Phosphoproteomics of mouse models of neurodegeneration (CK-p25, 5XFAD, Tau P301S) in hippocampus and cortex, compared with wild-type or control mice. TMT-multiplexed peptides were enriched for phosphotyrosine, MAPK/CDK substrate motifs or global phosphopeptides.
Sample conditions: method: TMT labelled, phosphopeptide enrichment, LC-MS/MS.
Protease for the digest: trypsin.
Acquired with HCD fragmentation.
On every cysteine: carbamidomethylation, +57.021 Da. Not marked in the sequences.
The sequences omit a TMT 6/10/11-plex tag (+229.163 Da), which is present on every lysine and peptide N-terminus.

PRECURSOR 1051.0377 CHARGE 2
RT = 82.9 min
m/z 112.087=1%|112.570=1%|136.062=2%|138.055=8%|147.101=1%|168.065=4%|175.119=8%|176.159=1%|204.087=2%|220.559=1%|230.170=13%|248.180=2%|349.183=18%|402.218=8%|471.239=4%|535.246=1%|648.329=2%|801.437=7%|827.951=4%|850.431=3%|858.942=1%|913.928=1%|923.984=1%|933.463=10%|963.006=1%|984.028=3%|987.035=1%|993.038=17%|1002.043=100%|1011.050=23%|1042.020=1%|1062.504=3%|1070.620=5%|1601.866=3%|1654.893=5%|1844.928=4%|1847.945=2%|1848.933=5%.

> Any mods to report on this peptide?
Yes, record phosphorylation on S3.

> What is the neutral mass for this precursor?
First m/z − 1.00728, then × 2: 2100.061 Da.

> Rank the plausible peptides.
1) GDS[Phospho]LKEPTSIADSSR (prob. 99%)

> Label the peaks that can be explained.
1002.04 (p-H3PO4^2+); 349.18 (y3); 230.17 (cleaved tag); 933.46 (y9); 402.22 (b2); 175.12 (y1); 801.44 (y13-H3PO4^2+); 1070.62 (b6-H3PO4); 1654.89 (b12-H3PO4); 827.95 (b12-H3PO4^2+); 471.24 (b3-H3PO4); 850.43 (y13^2+); 1062.50 (y10); 1601.87 (y13-H3PO4); 648.33 (y6); 1042.02 (p-H2O^2+); 535.25 (y5); 112.09 (imm. R-NH3)

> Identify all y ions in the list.
y1, y3, y5, y6, y9, y10 and y13.

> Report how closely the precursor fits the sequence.
Error +4.9 ppm vs. calculated m/z 1051.0326.

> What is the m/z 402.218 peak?
m/z 402.218 is b2: the first 2 residues (GD), charge 1+.

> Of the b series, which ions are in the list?
b2.